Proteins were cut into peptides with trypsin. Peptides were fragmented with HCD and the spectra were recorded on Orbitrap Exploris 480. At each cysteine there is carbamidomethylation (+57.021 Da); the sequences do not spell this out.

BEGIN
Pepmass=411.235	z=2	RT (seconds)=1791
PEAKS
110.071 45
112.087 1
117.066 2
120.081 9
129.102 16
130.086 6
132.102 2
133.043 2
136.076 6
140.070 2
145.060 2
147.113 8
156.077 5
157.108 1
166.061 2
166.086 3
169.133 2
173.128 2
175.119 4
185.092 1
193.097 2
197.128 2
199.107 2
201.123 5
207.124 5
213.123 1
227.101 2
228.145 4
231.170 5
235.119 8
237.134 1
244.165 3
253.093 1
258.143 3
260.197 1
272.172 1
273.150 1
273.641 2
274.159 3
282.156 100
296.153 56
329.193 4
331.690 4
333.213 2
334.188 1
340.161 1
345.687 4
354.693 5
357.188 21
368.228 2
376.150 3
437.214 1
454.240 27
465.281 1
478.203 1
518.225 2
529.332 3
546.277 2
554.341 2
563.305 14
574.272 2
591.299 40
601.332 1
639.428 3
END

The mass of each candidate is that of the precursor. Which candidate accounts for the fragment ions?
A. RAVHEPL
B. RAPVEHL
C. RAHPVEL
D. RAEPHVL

Option D: RAEPHVL. For the b and y ions, the match counts are 3 for A, 3 for B, 3 for C and 10 for D.

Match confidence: 95%
Matched peaks: Imm-H 110.071, Imm-R-NH3 112.087, y1+ 132.102, internal-EP-CO 199.107, internal-PH-CO 207.124, internal-EP 227.101, b2+ 228.145, y2+ 231.170, internal-PH 235.119, internal-HV 237.134, b5++ 296.153, a3+ 329.193, internal-PHV 334.188, b3-NH3+ 340.161, b6++ 345.687, b3+ 357.188, y3+ 368.228, b4-NH3+ 437.214, b4+ 454.240, y4+ 465.281, a5+ 563.305, b5-NH3+ 574.272, b5+ 591.299